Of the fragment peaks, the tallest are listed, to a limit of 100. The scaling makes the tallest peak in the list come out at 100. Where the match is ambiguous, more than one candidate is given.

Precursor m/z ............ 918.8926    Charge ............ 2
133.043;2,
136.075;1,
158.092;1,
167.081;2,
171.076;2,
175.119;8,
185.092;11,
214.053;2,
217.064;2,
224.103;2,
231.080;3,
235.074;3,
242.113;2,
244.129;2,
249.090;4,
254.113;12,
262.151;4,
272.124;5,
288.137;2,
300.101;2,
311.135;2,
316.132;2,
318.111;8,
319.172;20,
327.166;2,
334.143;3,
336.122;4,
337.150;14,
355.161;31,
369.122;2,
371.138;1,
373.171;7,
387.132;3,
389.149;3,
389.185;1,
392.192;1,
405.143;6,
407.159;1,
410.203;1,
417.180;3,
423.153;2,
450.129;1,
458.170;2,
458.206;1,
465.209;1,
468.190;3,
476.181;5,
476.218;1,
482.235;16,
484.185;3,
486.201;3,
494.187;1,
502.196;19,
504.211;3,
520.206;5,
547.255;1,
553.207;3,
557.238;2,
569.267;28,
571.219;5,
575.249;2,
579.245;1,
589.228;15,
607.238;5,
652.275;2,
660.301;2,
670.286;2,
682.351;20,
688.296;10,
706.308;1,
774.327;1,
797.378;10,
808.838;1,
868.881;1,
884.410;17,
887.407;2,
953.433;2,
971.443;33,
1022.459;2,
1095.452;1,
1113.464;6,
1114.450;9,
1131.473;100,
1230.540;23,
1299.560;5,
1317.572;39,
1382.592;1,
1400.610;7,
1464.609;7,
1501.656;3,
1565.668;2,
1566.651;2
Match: [Acetyl]-AASTM[Oxidation]SVC[Carbamidomethyl]SSDLSYGSR (near certain)
Mods: acetylation on the N-terminus, oxidation on M5 and carbamidomethylation on C8
Chemical formula: C72H117N21O31S2
Calculated mass: 1835.7666 Da
Share of listed intensity explained: 84%
Order taken from the database: A1-A2
Explained peaks: y10 1131.473; y12 1317.572; y9 971.443; b4-H2O 355.161; y5 569.267; y11 1230.540; y3 319.172; y6 682.351; b5-H2O 502.196; y8 884.410; y4 482.235; b6-H2O 589.228; b3-H2O 254.113; b2 185.092; b7-H2O 688.296; y7 797.378; y10-NH3 1114.450; internal STM[Oxidation]-H2O 318.111; y1 175.119; y13 1464.609; y13-CH4SO 1400.610; b4 373.171; y10-H2O 1113.464; y12-H2O 1299.560; b3 272.124; b5 520.206; b6 607.238; y2 262.151; internal STM[Oxidation] 336.122; internal TM[Oxidation] 249.090; internal TM[Oxidation]-H2O 231.080; internal M[Oxidation]SV 334.143; internal M[Oxidation]S 235.074; y14-CH4SO 1501.656; internal M[Oxidation]SV-H2O 316.132; y9-H2O 953.433; y10-H2O++ 557.238; a3 244.129; y14 1565.668; internal STM[Oxidation]S 423.153; b2-H2O 167.081; internal M[Oxidation]S-H2O 217.064; imm C(cam) 133.043; b7 706.308; y14-H2O++ 774.327; internal C[Carbamidomethyl]SSD 450.129; internal ASTM[Oxidation] 407.159; imm Y 136.075; y1-NH3 158.092; a6 579.245; y4-NH3 465.209

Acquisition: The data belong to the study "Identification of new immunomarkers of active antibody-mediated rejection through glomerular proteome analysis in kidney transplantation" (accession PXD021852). The specimen is from Homo sapiens. Digested with trypsin. Tandem mass spectra were obtained on Orbitrap Fusion Lumos.